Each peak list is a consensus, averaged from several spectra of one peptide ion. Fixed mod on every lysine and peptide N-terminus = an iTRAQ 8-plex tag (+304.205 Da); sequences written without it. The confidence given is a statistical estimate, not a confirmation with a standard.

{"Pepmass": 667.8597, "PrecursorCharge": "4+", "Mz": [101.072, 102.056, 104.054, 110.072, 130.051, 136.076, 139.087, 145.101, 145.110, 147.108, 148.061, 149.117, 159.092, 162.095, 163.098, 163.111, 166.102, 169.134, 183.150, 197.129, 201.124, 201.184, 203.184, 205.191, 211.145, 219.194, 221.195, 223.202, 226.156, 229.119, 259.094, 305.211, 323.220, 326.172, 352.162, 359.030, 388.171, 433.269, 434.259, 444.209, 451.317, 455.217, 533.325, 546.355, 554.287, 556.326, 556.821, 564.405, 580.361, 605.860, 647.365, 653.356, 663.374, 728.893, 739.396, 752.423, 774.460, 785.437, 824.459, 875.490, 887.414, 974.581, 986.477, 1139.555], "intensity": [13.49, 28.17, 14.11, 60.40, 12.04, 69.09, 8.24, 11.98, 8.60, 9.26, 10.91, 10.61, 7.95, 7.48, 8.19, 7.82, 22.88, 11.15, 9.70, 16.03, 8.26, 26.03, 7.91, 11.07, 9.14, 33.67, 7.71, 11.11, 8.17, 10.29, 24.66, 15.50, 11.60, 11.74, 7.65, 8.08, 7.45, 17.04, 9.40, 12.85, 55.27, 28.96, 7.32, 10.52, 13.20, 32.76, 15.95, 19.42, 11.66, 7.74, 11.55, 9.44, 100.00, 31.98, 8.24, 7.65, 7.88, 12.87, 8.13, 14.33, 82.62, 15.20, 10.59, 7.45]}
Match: QLIN(+0.98)TVHVDMLIVPLRDEEE
Match confidence: 99%
Elemental formula: C110[13C]7H194N29[15N]O38S | Share of listed intensity explained: 54% | From protein: Universal stress protein A (uspA, P0AED0) | Location: 125-144
What each peak is: 101.072 is imm Q; 102.056 is imm E; 104.054 is imm M; 110.072 is imm H; 130.051 is y1-H2O; 148.061 is y1; 169.134 is VP-CO internal; 183.150 is PL-CO internal; 197.129 is VP internal; 201.124 is TV internal; 211.145 is PL internal; 229.119 is IN(+0.98) internal; 259.094 is y2-H2O; 305.211 is whole tag; 352.162 is HVD internal; 433.269 is b1; 444.209 is y7^2+; 546.355 is b2; 556.326 is b7^2+; 556.821 is b7^2+ iso1; 605.860 is b8^2+; 663.374 is b9^2+; 728.893 is b10^2+; 774.460 is b4; 785.437 is b11^2+; 887.414 is y7; 974.581 is b6; 986.477 is y8

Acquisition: The sample was prepared from Escherichia coli. These are HCD spectra.